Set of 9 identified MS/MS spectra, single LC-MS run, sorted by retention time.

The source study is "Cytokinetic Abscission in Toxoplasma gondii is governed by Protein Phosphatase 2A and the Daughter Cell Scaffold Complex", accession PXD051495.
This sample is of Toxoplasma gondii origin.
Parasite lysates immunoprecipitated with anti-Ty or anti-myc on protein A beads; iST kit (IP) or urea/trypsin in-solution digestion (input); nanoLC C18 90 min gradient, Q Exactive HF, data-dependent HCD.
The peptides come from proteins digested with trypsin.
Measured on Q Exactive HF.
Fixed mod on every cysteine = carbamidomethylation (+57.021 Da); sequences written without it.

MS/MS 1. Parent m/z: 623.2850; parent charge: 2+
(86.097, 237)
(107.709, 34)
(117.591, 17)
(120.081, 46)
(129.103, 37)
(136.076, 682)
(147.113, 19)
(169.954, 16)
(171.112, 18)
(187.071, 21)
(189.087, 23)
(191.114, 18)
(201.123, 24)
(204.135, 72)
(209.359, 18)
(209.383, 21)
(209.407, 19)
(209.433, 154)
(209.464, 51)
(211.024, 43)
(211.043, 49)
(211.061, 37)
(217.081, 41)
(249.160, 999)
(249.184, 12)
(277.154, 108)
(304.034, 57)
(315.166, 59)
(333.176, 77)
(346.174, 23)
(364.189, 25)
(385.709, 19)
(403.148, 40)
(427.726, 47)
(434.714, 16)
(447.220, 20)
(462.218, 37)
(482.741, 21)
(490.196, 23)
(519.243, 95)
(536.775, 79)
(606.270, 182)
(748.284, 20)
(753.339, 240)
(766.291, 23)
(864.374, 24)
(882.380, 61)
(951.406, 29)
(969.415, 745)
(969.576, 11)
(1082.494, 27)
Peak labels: a2 at 249.160, y9 at 969.415, Imm-Y at 136.076, y7 at 753.339, Imm-L/I at 86.097, y6 at 606.270, b2 at 277.154, y5 at 519.243, y3 at 333.176, y2 at 204.135, y8 at 882.380, y3-H2O at 315.166, Imm-F at 120.081, internal SE at 217.081, internal SGEE at 403.148, y1-H2O at 129.103, y4 at 462.218, y9-H2O at 951.406, y10 at 1082.494, b3 at 364.189, y8-H2O at 864.374, internal IS at 201.123, b3-H2O at 346.174, internal SE-CO at 189.087, internal GE at 187.071, y1 at 147.113
Ranking:
- YISEFSGEEGK | 0.99

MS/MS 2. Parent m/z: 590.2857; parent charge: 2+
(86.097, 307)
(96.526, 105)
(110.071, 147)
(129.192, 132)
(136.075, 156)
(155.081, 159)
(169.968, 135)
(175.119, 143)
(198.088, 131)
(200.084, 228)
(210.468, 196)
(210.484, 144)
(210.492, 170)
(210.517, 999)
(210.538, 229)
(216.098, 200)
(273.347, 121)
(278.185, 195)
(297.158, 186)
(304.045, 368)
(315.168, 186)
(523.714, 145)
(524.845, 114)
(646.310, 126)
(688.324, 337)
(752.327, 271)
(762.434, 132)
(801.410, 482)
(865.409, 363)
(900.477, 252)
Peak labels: y7-CH4SO at 801.410, y7 at 865.409, y6-CH4SO at 688.324, Imm-L/I at 86.097, y6 at 752.327, y8-CH4SO at 900.477, b2 at 216.098, b3-H2O at 297.158, b3 at 315.168, y1 at 175.119, b2-H2O at 198.088
Ranking:
- NTVISDDLM(+15.99)R | 0.90

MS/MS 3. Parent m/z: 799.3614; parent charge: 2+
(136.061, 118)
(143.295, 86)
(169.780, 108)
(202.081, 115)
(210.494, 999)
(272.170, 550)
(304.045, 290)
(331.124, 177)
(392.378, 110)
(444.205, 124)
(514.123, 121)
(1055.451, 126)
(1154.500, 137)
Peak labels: y2 at 272.170, b3 at 331.124, y10 at 1154.500, y9 at 1055.451, b4 at 444.205, b2 at 202.081
Ranking:
- NSELVGDM(+15.99)VYSDPR | 0.90

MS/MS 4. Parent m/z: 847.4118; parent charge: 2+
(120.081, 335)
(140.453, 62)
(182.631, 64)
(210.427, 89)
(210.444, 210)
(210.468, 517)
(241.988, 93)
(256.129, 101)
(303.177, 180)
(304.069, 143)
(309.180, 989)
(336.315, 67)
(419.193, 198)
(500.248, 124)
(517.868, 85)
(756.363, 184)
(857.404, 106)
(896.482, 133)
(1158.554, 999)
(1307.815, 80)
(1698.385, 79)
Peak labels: y11 at 1158.554, Imm-F at 120.081, b4-H2O at 419.193, y7 at 756.363, y2 at 303.177, internal PGFTP at 500.248, y8 at 857.404
Ranking:
- YTATVPGFTPPSGDQR | 0.90

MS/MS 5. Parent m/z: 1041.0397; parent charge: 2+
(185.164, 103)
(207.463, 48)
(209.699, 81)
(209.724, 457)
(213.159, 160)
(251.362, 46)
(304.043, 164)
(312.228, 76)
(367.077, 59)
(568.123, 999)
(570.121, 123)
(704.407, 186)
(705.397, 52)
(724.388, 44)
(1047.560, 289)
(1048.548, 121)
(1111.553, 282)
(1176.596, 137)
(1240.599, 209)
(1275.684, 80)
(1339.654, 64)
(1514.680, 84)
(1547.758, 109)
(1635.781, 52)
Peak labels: y9-CH4SO at 1047.560, y9 at 1111.553, y10 at 1240.599, y6 at 704.407, b2 at 213.159, y10-CH4SO at 1176.596, a2 at 185.164, b3 at 312.228, y11 at 1339.654, b8-H2O at 724.388
Ranking:
- LVVASGNTVEPYM(+15.99)PTLFAR | 0.90

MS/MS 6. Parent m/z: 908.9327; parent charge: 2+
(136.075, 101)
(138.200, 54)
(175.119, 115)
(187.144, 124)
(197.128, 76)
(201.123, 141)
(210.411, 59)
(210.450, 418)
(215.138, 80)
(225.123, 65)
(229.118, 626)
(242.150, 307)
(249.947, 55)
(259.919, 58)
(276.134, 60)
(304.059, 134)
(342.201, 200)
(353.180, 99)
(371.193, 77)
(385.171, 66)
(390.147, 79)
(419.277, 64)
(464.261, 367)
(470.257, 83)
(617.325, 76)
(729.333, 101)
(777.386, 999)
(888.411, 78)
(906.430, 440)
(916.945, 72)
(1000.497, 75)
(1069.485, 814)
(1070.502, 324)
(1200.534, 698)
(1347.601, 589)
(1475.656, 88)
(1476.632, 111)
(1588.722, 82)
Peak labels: y7 at 777.386, y9 at 1069.485, y10 at 1200.534, b2 at 229.118, y11 at 1347.601, y8 at 906.430, y4 at 464.261, internal LQ at 242.150, b3 at 342.201, a2 at 201.123, y1 at 175.119, Imm-Y at 136.075, y12-H2O(2+) at 729.333, internal ELQ-H2O at 353.180, y12 at 1475.656, b4 at 470.257, y13 at 1588.722, y8-H2O at 888.411, internal ELQ at 371.193, b5 at 617.325, internal PTDA at 385.171, internal QF at 276.134
Ranking:
- VELQFMYEPTDAAFR | 0.99

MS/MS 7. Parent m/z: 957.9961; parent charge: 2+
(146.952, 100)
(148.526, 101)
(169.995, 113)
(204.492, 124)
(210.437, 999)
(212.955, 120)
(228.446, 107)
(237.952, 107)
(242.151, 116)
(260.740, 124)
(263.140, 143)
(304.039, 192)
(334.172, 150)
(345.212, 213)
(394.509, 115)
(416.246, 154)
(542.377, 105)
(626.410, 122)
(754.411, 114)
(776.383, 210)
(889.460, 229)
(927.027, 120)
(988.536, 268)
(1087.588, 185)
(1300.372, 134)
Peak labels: y10 at 988.536, y9 at 889.460, y3 at 345.212, y8 at 776.383, y11 at 1087.588, y4 at 416.246, b3 at 334.172, b2 at 263.140, internal VAA at 242.151
Ranking:
- YVAAYLM(+15.99)VVLSGTDAPTK | 0.90

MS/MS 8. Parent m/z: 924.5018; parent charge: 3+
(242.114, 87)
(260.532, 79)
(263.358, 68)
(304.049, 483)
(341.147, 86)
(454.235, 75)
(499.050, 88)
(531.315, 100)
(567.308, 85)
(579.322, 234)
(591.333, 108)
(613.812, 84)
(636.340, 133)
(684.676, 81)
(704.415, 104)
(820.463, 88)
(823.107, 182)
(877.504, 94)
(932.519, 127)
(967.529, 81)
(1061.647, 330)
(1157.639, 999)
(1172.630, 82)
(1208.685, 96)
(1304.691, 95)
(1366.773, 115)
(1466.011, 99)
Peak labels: y10 at 1157.639, b10 at 1061.647, y10(2+) at 579.322, y8 at 932.519, b13 at 1366.773, y5 at 591.333, y6 at 704.415, b10(2+) at 531.315, b11 at 1208.685, y11 at 1304.691, b8 at 877.504, internal PQD at 341.147, internal PQDIL at 567.308
Ranking:
- KLPPDVQVALFSATM(+15.99)PQDILELTTK | 0.90

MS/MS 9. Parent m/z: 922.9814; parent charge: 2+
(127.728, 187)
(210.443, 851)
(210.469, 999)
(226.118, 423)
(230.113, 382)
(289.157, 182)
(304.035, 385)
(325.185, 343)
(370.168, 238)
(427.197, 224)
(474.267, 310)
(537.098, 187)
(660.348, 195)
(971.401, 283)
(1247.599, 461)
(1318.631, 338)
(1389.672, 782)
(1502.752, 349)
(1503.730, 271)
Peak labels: y12 at 1389.672, y10 at 1247.599, b3-H2O at 226.118, y13 at 1502.752, b4-H2O at 325.185, y11 at 1318.631, y4 at 474.267, y5 at 660.348
Ranking:
- AATVIAADDMLLWALDR | 0.90